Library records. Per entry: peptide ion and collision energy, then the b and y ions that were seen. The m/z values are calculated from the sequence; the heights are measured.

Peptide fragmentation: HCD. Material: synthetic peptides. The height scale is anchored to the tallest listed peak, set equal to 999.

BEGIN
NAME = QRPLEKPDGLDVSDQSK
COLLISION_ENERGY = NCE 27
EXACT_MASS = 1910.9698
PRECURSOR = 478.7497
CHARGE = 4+
mass | Height | label
:-: | :-: | :-:
147.113 | 20 | y(1)
234.145 | 50 | y(2)
282.635 | 60 | y(5)^2+
285.167 | 70 | b(2)
332.169 | 40 | y(6)^2+
362.203 | 50 | y(3)
417.223 | 50 | b(11)^3+
477.230 | 170 | y(4)
482.764 | 30 | b(8)^2+
495.304 | 20 | b(4)
511.275 | 120 | b(9)^2+
564.262 | 669 | y(5)
567.817 | 80 | b(10)^2+
624.346 | 80 | b(5)
625.330 | 999 | b(11)^2+
663.331 | 90 | y(6)
674.865 | 60 | b(12)^2+
752.441 | 30 | b(6)
778.358 | 80 | y(7)
END

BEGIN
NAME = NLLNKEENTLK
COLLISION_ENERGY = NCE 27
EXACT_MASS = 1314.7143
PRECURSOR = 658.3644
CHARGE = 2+
mass | Height | label
:-: | :-: | :-:
147.113 | 340 | y(1)
228.134 | 999 | b(2)
260.197 | 170 | y(2)
341.218 | 450 | b(3)
361.245 | 70 | y(3)
431.237 | 40 | y(7)^2+
455.261 | 60 | b(4)
475.287 | 130 | y(4)
478.246 | 20 | b(8)^2+
488.259 | 180 | y(8)^2+
528.770 | 90 | b(9)^2+
544.801 | 739 | y(9)^2+
583.356 | 20 | b(5)
601.343 | 270 | y(10)^2+
604.330 | 140 | y(5)
712.399 | 50 | b(6)
733.373 | 290 | y(6)
841.441 | 50 | b(7)
861.468 | 220 | y(7)
955.484 | 40 | b(8)
975.511 | 569 | y(8)
1056.532 | 70 | b(9)
1088.595 | 440 | y(9)
1169.616 | 60 | b(10)
END

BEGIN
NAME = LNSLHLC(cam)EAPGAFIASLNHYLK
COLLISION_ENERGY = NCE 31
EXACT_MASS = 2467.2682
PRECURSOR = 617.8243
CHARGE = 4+
mass | Height | label
:-: | :-: | :-:
147.113 | 200 | y(1)
228.134 | 190 | b(2)
260.197 | 80 | y(2)
423.260 | 80 | y(3)
437.743 | 70 | y(7)^2+
473.261 | 170 | y(8)^2+
477.598 | 320 | y(13)^3+
484.237 | 90 | b(8)^2+
519.755 | 50 | b(9)^2+
529.803 | 80 | y(9)^2+
560.319 | 140 | y(4)
565.309 | 100 | b(5)
596.793 | 110 | b(11)^2+
603.338 | 60 | y(10)^2+
632.311 | 150 | b(12)^2+
638.856 | 60 | y(11)^2+
667.367 | 130 | y(12)^2+
674.362 | 210 | y(5)
678.393 | 60 | b(6)
715.893 | 529 | y(13)^2+
751.412 | 60 | y(14)^2+
787.446 | 150 | y(6)
838.424 | 50 | b(7)
874.478 | 549 | y(7)
945.515 | 999 | y(8)
967.467 | 170 | b(8)
1038.504 | 210 | b(9)
1058.599 | 240 | y(9)
1205.668 | 160 | y(10)
1263.615 | 50 | b(12)
1276.705 | 50 | y(11)
1430.779 | 60 | y(13)
END

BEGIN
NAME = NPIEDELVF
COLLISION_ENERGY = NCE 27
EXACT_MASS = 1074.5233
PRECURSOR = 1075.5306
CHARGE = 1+
mass | Height | label
:-: | :-: | :-:
212.103 | 90 | b(2)
265.155 | 10 | y(2)
325.187 | 360 | b(3)
454.230 | 300 | b(4)
569.257 | 290 | b(5)
698.299 | 999 | b(6)
811.383 | 809 | b(7)
864.435 | 20 | y(7)
910.452 | 320 | b(8)
961.488 | 30 | y(8)
END

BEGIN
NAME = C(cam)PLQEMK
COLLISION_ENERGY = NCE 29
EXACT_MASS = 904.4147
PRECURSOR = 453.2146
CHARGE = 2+
mass | Height | label
:-: | :-: | :-:
147.113 | 639 | y(1)
278.153 | 739 | y(2)
324.673 | 20 | y(5)^2+
371.175 | 460 | b(3)
373.199 | 789 | y(6)^2+
407.196 | 240 | y(3)
499.233 | 160 | b(4)
535.254 | 480 | y(4)
628.276 | 290 | b(5)
648.339 | 999 | y(5)
745.391 | 909 | y(6)
759.316 | 30 | b(6)
END

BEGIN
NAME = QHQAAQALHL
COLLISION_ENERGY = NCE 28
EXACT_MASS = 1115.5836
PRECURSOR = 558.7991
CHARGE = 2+
mass | Height | label
:-: | :-: | :-:
132.102 | 70 | y(1)
266.125 | 390 | b(2)
269.161 | 999 | y(2)
382.245 | 140 | y(3)
394.183 | 160 | b(3)
453.282 | 200 | y(4)
493.252 | 370 | b(9)^2+
494.770 | 390 | y(9)^2+
536.258 | 70 | b(5)
581.341 | 130 | y(5)
652.378 | 330 | y(6)
723.415 | 589 | y(7)
735.353 | 100 | b(7)
848.437 | 250 | b(8)
851.473 | 659 | y(8)
END

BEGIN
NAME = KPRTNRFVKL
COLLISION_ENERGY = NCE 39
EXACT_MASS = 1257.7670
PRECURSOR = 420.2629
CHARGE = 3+
mass | Height | label
:-: | :-: | :-:
132.102 | 351 | y(1)
260.197 | 96 | y(2)
377.228 | 340 | b(6)^2+
382.256 | 32 | b(3)
450.762 | 96 | b(7)^2+
500.296 | 999 | b(8)^2+
564.343 | 276 | b(9)^2+
565.843 | 436 | y(9)^2+
597.347 | 43 | b(5)
877.525 | 64 | y(7)
999.585 | 32 | b(8)
END

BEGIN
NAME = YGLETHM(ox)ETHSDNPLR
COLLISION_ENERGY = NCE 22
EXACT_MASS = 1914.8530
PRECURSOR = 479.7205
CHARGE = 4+
mass | Height | label
:-: | :-: | :-:
193.132 | 10 | y(3)^2+
221.092 | 80 | b(2)
334.176 | 10 | b(3)
351.166 | 10 | b(6)^2+
385.256 | 20 | y(3)
405.841 | 10 | b(10)^3+
451.539 | 10 | y(11)^3+
463.219 | 10 | b(4)
470.236 | 40 | y(8)^2+
473.194 | 30 | b(12)^3+
485.221 | 120 | y(12)^3+
499.299 | 30 | y(4)
511.209 | 10 | b(13)^3+
528.235 | 100 | y(13)^3+
564.266 | 30 | b(5)
565.930 | 340 | y(14)^3+
584.937 | 999 | y(15)^3+
608.275 | 50 | y(10)^2+
614.326 | 10 | y(5)
676.804 | 20 | y(11)^2+
701.358 | 20 | y(6)
727.328 | 20 | y(12)^2+
791.849 | 20 | y(13)^2+
END

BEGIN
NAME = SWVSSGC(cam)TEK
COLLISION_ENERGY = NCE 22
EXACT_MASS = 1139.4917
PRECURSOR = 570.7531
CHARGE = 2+
mass | Height | label
:-: | :-: | :-:
274.119 | 979 | b(2)
373.187 | 240 | b(3)
377.203 | 10 | y(3)
434.197 | 40 | y(8)^2+
460.219 | 50 | b(4)
527.237 | 40 | y(9)^2+
537.234 | 10 | y(4)
594.255 | 100 | y(5)
681.287 | 150 | y(6)
768.319 | 889 | y(7)
867.388 | 999 | y(8)
END

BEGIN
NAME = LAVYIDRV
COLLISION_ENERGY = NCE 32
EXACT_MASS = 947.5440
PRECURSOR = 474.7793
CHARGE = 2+
mass | Height | label
:-: | :-: | :-:
185.128 | 500 | b(2)
274.187 | 160 | y(2)
284.197 | 70 | b(3)
333.184 | 20 | y(5)^2+
389.214 | 110 | y(3)
502.298 | 430 | y(4)
665.362 | 999 | y(5)
764.430 | 629 | y(6)
835.467 | 330 | y(7)
END